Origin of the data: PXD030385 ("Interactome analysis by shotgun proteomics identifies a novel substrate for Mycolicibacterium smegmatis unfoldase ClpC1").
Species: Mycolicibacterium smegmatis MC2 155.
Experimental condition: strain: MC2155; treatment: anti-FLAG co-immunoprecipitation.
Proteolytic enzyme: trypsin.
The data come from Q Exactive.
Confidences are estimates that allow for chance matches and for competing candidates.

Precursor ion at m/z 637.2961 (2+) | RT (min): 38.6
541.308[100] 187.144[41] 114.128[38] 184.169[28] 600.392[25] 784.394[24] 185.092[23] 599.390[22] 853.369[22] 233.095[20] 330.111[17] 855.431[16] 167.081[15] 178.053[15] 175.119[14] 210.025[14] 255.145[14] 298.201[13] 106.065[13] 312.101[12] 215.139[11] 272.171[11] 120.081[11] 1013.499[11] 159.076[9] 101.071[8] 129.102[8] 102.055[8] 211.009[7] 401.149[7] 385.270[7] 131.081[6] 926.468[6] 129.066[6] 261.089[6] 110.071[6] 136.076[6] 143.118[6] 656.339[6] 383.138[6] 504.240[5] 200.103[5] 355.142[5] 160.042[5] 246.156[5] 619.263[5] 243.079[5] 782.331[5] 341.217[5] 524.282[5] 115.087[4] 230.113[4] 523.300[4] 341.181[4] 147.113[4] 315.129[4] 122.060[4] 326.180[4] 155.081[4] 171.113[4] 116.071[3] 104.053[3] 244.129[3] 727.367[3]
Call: EMSAAGADPTAPR (confident)
Modifications: none | Elemental formula: C51H84N16O20S | Monoisotopic mass: 1272.5769 Da | Mass error: +0.6 ppm | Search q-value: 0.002 | Protein: Ferritin BfrB (bfrB, A0R647) | Precursor neutral mass: 1272.578 Da
Fragment ions: 175.119 [y1] | 272.171 [y2] | 541.308 [y5] | 656.339 [y6] | 727.367 [y7] | 784.394 [y8] | 855.431 [y9] | 926.468 [y10] | 1013.499 [y11] | 261.089 [b2] | 255.145 [y2-NH3] | 326.180 [y3-NH3] | 523.300 [y5-H2O] | 524.282 [y5-NH3] | 243.079 [b2-H2O] | 330.111 [b3-H2O] | 401.149 [b4-H2O] | 102.055 [a1] | 233.095 [a2] | 200.103 [internal-AAG] | 230.113 [internal-SAA] | 315.129 [internal-AGAD] | 104.053 [imm M]